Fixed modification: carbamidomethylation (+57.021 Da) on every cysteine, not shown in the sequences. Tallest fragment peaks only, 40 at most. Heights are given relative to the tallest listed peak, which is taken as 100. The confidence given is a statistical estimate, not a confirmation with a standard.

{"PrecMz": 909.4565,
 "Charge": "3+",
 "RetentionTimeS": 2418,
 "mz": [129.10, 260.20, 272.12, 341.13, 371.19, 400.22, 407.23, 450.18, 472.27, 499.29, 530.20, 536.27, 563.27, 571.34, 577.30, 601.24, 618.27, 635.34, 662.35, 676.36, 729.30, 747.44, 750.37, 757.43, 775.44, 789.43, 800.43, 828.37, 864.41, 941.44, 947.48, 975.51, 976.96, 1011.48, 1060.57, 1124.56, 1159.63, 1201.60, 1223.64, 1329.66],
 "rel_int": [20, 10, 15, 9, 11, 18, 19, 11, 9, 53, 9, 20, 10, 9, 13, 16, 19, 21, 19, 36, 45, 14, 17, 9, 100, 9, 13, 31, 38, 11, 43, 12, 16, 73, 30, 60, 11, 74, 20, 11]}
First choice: LYKGDVVPTCGGGAQVIFNDVEM[Oxidation]LK - 99%
Modified residues: oxidation on M23
Elemental formula: C120H192N30O38S2
Explained intensity: 60%
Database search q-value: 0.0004
Residues the ladder does not order: L1-D5, P8-Q15, L24-K25
Assignments:
  129.10 y(1)-H2O+
  260.20 y(2)+
  272.12 internal GDV
  371.19 internal GDVV
  400.22 internal KGDV
  407.23 y(3)+
  472.27 y(4)-CH4SO+
  530.20 internal PTCGGG
  536.27 y(4)+
  571.34 y(5)-CH4SO+
  577.30 b(5)+
  635.34 y(5)+
  747.44 a(7)+
  750.37 y(6)+
  757.43 b(7)-H2O+
  775.44 b(7)+
  864.41 y(7)+
  947.48 y(8)-CH4SO+
  1011.48 y(8)+
  1060.57 y(9)-CH4SO+
  1124.56 y(9)+
  1159.63 y(10)-CH4SO+
  1223.64 y(10)+
Probably co-isolated: CGSGEQPEWILLCDR, 2+, precursor 910.41. Ions: y(3)+ 450.18, y(6)+ 789.43, y(7)+ 975.51, y(9)+ 1201.60, y(10)+ 1329.66

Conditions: The peptides result from digestion with trypsin. The data come from Orbitrap Fusion.